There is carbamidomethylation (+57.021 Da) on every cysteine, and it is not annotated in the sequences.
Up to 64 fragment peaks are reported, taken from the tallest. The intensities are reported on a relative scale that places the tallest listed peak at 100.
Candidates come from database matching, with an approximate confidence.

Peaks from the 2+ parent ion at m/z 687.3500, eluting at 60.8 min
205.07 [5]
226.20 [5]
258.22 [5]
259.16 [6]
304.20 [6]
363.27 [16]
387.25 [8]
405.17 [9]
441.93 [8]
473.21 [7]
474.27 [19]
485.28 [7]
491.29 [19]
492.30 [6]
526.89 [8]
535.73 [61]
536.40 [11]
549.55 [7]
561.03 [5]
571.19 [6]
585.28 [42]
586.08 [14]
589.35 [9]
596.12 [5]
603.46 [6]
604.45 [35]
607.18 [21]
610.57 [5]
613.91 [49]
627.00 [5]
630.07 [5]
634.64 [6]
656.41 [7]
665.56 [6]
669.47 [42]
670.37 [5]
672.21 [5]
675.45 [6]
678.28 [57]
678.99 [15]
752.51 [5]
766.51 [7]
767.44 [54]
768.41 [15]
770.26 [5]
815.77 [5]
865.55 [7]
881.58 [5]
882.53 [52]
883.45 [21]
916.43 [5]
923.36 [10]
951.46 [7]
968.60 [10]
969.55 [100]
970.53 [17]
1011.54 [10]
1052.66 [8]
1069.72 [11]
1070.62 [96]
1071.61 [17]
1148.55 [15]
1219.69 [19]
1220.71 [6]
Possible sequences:
- FGVTSDYLQHAK[+8.0142], confident
Molecular formula: C56[13C]6H92N14[15N]2O19
Precursor mass error: -0.9 ppm
Backbone bonds with an ion: 11 of 11
Observed mass: 1372.685 Da
Residues the ladder does not order: none
Ion assignments:
205.07 [5] (b2)
226.20 [5] (y2)
258.22 [5] (n/a)
259.16 [6] (n/a)
304.20 [6] (b3)
363.27 [16] (y3)
387.25 [8] (b4-H2O)
405.17 [9] (b4)
441.93 [8] (y7^2)
473.21 [7] (n/a)
474.27 [19] (b5-H2O or y4-NH3)
485.28 [7] (y8^2)
491.29 [19] (y4)
492.30 [6] (b5)
526.89 [8] (n/a)
535.73 [61] (y9^2)
536.40 [11] (n/a)
549.55 [7] (n/a)
561.03 [5] (n/a)
571.19 [6] (n/a)
585.28 [42] (y10^2)
586.08 [14] (n/a)
589.35 [9] (b6-H2O)
596.12 [5] (n/a)
603.46 [6] (n/a)
604.45 [35] (y5)
607.18 [21] (b6)
610.57 [5] (n/a)
613.91 [49] (y11^2)
627.00 [5] (n/a)
630.07 [5] (n/a)
634.64 [6] (n/a)
656.41 [7] (n/a)
665.56 [6] (n/a)
669.47 [42] (n/a)
670.37 [5] (n/a)
672.21 [5] (n/a)
675.45 [6] (n/a)
678.28 [57] (p-H2O^2)
678.99 [15] (n/a)
752.51 [5] (b7-H2O)
766.51 [7] (n/a)
767.44 [54] (y6)
768.41 [15] (y6 isotope)
770.26 [5] (b7)
815.77 [5] (n/a)
865.55 [7] (n/a)
881.58 [5] (n/a)
882.53 [52] (y7)
883.45 [21] (n/a)
916.43 [5] (n/a)
923.36 [10] (n/a)
951.46 [7] (y8-H2O)
968.60 [10] (n/a)
969.55 [100] (y8)
970.53 [17] (y8 isotope)
1011.54 [10] (b9)
1052.66 [8] (y9-H2O)
1069.72 [11] (n/a)
1070.62 [96] (y9)
1071.61 [17] (y9 isotope)
1148.55 [15] (b10)
1219.69 [19] (b11)
1220.71 [6] (b11 isotope)

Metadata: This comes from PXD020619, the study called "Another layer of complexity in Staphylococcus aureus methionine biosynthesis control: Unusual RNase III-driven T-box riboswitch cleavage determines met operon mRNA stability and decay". The origin of the sample is Staphylococcus aureus subsp. aureus str. Newman. Digestion protease: trypsin. The technique used to fragment the peptides was CID. Fragment masses are of low resolution, good to about 0.5 m/z.